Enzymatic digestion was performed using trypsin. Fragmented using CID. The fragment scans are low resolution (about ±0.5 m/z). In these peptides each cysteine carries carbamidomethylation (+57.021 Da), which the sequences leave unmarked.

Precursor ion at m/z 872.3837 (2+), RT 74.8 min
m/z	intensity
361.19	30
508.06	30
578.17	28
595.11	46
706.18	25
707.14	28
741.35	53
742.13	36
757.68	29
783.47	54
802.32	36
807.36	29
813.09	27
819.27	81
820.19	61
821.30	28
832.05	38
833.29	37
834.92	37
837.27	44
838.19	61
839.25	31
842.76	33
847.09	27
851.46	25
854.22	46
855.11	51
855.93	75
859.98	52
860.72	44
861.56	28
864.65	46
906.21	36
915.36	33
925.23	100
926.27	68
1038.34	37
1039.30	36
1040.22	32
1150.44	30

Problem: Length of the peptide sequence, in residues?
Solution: 14 residues.

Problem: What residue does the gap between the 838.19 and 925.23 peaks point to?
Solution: A difference of 87.04 is observed; it matches serine (S), residue mass 87.03.

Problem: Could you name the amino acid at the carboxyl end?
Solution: Arginine (R)

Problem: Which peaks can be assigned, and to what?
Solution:
361.19,y3 +DAR
508.06,y4 +F
595.11,y5 +S
838.19,y7 +DQ
925.23,y8 +S
1038.34,y9 +L
741.35,y12 2+ +WEQ
578.17,b4
706.18,b5 +Q
819.27,b6 +L
906.21,b7 +S
839.25,y7 isotope
926.27,y8 isotope

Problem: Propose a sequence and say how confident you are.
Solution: DFWEQLSDQSFDAR
Confidence in the match: 99%
Not ruled out: none

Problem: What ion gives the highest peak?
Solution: m/z 925.23 is identified as y8, representing the last 8 residues (SDQSFDAR), charge 1+.

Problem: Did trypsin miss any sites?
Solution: No, none.